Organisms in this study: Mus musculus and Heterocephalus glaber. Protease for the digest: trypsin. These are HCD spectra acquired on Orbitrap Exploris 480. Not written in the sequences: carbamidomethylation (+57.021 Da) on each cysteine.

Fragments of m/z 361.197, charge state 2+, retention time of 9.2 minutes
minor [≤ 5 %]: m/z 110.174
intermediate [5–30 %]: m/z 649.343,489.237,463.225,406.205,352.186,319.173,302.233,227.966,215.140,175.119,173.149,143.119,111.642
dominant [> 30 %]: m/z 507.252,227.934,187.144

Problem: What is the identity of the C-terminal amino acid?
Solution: Residue: arginine (R).

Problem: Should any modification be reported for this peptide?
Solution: No reportable modification.

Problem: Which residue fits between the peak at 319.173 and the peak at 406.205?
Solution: Gap of 87.032 observed, consistent with residue mass 87.032 for serine (S).

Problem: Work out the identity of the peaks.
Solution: y1 (175.119) | y3 (319.173) | y4 (406.205) | y5 (507.252) | b2 (215.140) | y5-H2O (489.237) | a2 (187.144)

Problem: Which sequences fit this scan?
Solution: TLTSGSR
P(correct): 95%

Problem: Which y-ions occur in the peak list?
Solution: y1, y3, y4 and y5.

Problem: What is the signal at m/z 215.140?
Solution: m/z 215.140 is identified as b2, representing the first 2 residues (TL), charge 1+.